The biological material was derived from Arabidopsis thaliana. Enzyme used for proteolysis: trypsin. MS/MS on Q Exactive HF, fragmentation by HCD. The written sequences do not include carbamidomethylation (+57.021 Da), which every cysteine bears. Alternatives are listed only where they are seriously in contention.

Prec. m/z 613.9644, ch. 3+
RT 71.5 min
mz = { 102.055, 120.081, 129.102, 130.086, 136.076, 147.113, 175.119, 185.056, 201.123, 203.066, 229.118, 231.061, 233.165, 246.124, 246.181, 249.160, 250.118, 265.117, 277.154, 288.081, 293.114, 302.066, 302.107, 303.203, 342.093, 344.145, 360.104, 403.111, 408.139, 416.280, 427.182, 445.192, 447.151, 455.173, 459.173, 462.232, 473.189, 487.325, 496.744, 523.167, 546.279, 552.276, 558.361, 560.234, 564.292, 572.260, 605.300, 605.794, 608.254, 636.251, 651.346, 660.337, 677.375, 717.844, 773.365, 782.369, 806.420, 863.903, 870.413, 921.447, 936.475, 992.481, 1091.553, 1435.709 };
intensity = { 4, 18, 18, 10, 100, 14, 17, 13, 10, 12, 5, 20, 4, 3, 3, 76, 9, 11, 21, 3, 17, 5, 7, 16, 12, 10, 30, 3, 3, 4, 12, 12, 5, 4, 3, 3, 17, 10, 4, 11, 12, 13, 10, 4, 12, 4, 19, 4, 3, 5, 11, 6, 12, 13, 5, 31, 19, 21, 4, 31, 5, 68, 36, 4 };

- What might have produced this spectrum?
  IYEDDIVADELCTKR
Conf.: 99%
Next best: none in contention

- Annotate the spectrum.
  136.08 imm Y, 249.16 a2, 992.48 y8, 1091.55 y9, 782.37 y13++, 921.45 y7, 360.10 internal EDD, 277.15 b2, 863.90 y14++, 231.06 internal DD, 806.42 y6, 175.12 y1, 473.19 internal EDDI, 293.11 internal YE, 717.84 y12++, 546.28 y9++, 342.09 internal EDD-H2O, 677.38 y5, 203.07 internal DD-CO, 564.29 y4, 523.17 internal YEDD, 265.12 internal YE-CO, 344.15 internal DDI, 201.12 internal DI-CO, 660.34 y11++, 773.37 y13-H2O++, 636.25 b5, 229.12 internal DI, 496.74 y8++, 102.06 imm E, 408.14 internal YED, 608.25 a5

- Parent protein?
  SLH domain-containing protein (Q9LI75), residues 203 to 217; number of other genes with the same peptide: 4.